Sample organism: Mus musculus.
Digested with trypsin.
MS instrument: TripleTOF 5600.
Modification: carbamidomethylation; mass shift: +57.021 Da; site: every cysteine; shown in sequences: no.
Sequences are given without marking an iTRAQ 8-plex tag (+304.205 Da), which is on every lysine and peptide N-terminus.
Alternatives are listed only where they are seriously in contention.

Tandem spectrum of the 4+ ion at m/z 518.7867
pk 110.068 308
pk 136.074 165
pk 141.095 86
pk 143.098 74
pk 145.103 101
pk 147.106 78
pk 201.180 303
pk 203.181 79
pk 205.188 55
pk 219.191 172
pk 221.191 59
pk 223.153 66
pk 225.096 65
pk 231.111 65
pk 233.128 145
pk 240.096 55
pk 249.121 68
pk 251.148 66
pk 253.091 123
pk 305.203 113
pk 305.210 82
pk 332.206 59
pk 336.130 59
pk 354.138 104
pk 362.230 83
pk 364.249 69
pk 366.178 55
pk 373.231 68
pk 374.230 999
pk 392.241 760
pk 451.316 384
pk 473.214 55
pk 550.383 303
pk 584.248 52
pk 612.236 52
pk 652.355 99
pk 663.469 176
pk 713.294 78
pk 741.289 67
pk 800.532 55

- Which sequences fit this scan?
  SPYQEFTDHLVK, probability 0.99

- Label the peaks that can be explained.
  {"451.316": "y1 +K", "550.383": "y2 +V", "663.469": "y3 +L", "800.532": "y4 +H", "392.241": "b1 +S", "652.355": "b3 +PY", "364.249": "a1", "336.130": "internal TDH-H2O", "354.138": "internal TDH", "366.178": "internal DHL", "110.068": "Imm-H", "136.074": "Imm-Y", "305.210": "cleaved tag"}

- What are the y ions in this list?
  y1, y2, y3 and y4.

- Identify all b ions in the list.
  b1 and b3.

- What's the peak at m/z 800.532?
  The peak at m/z 800.532 comes from y4, that is, the last 4 residues (HLVK), charge 1+.

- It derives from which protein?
  Small ribosomal subunit protein uS5 (Rps2, P25444), residues 264 to 275.